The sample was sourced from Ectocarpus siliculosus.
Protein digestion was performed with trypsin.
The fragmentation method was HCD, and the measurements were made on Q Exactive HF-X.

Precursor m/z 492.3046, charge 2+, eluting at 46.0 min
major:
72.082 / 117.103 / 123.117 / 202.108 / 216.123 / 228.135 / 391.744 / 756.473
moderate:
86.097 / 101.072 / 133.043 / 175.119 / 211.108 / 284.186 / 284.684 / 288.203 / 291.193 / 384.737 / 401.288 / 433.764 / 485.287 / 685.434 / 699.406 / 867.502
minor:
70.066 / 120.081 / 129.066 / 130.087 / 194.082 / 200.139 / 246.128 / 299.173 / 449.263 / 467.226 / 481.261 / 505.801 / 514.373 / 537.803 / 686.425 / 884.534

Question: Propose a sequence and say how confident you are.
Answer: VQAGNILIR
Estimated confidence: almost certain

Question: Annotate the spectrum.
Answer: 756.473 (y7), 72.082 (V immonium), 228.135 (b2), 685.434 (y6), 211.108 (b2-17), 175.119 (y1), 401.288 (y3), 86.097 (L/I immonium), 101.072 (Q immonium), 867.502 (y8-17), 288.203 (y2), 200.139 (a2), 299.173 (b3), 129.066 (internal AG), 884.534 (y8), 514.373 (y4)

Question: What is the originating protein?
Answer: Large ribosomal subunit protein bL27c (rpl27, D1J768), residues 31 to 39.

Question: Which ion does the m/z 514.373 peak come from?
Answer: m/z 514.373 represents y4, namely the last 4 residues (ILIR), charge 1+.